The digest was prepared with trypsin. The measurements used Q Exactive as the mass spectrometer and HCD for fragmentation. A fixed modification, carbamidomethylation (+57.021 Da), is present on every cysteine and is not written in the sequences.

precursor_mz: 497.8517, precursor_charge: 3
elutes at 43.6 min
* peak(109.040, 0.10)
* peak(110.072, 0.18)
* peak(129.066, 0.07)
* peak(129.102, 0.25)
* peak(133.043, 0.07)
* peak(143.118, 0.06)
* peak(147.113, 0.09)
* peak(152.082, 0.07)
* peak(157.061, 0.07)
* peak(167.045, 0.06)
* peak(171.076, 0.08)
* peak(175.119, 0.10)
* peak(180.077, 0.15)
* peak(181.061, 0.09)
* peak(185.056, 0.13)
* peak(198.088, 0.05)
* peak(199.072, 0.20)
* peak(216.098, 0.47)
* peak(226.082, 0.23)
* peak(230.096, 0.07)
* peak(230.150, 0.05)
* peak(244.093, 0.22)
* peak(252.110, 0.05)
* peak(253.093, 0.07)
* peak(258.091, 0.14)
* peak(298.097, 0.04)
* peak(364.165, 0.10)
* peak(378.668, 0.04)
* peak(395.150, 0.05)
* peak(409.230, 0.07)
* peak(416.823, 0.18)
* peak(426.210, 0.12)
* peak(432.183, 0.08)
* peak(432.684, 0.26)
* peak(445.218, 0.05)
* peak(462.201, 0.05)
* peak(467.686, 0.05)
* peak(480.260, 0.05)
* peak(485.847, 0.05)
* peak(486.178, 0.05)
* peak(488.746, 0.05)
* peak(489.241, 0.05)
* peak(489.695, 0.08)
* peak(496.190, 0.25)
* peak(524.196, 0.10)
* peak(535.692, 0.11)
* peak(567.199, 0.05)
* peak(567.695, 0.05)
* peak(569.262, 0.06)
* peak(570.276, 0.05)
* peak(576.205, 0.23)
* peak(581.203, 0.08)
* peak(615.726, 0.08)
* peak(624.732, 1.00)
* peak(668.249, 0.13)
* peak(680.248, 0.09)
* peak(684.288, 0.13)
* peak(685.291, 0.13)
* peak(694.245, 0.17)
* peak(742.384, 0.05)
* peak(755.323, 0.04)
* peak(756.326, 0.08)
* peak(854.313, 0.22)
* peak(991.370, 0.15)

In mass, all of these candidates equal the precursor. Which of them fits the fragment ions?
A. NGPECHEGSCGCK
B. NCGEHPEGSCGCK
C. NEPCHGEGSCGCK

Best fit: C
A count of matched b and y ions gives 5 for A, 4 for B and 10 for C.

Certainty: firm
Marked peaks: y11++ 624.732 | a2 216.098 | y1-H2O 129.102 | y9++ 496.190 | b2-H2O 226.082 | y10++ 576.205 | y8 854.313 | b2 244.093 | imm. H 110.072 | y11+++ 416.823 | y9 991.370 | internal-PC 258.091 | y6 668.249 | y3 364.165 | y4 524.196 | y12-H2O++ 680.248 | y1 147.113 | y11-H2O++ 615.726 | internal-PC-CO 230.096 | imm. C(cam) 133.043 | y10-NH3++ 567.695 | internal-PCH 395.150 | y10-H2O++ 567.199 | internal-CH 298.097